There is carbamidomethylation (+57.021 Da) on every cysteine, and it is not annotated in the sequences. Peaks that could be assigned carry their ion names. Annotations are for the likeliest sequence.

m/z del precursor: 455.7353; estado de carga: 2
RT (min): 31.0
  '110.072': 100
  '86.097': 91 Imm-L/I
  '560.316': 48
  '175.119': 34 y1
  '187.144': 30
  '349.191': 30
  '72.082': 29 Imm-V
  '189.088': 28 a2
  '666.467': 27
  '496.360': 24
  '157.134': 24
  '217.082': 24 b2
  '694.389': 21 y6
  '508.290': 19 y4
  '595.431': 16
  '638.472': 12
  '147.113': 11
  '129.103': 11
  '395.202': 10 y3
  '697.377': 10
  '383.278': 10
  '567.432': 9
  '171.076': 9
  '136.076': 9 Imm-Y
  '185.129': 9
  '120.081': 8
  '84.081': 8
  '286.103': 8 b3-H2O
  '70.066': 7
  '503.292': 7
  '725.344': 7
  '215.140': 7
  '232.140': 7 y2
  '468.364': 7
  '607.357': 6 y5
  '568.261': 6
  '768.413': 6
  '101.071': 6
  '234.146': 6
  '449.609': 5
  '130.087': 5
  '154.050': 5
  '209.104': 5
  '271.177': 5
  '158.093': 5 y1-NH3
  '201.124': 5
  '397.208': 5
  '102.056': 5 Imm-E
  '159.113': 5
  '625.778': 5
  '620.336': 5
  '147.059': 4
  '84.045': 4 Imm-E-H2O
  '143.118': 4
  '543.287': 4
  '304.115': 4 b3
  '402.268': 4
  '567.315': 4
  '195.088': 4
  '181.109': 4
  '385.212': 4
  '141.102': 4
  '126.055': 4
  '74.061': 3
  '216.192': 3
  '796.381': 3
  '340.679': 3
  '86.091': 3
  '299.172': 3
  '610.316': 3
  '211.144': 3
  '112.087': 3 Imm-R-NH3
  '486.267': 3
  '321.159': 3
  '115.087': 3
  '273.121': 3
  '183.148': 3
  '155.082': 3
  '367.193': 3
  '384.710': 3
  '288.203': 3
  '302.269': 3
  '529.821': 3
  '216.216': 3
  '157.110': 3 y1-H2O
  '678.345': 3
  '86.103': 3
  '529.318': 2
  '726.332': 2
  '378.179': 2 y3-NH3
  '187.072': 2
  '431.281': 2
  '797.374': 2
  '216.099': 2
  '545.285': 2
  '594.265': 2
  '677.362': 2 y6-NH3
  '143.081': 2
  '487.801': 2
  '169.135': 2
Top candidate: SESVIYGR
Conf.: almost certain
Formula: C39H63N11O14; Error: +0.5 ppm; Backbone bonds with an ion: 6 of 7; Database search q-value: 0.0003; Protein: Uncharacterized protein (Esi_0022_0107, D8LIH0); Position in protein: 176-183
Likely interfering peptide: RILIVAHGNTIR [z=3] - y2 (288.203); b3 (383.278); b4 (496.360); y4 (503.292); y5 (560.316); b5 (595.431); b6 (666.467); y6 (697.377); y7 (768.413)

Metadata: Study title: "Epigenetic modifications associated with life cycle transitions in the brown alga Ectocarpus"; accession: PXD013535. Sample species: Ectocarpus siliculosus. Conditions of this sample: strain: Ec32; material: histones from isolated nuclei; extract: acid-extracted histones, SDS-PAGE gel band, protease digest. Protein digestion was performed with trypsin. The fragmentation method was HCD, and the measurements were made on Q Exactive HF-X.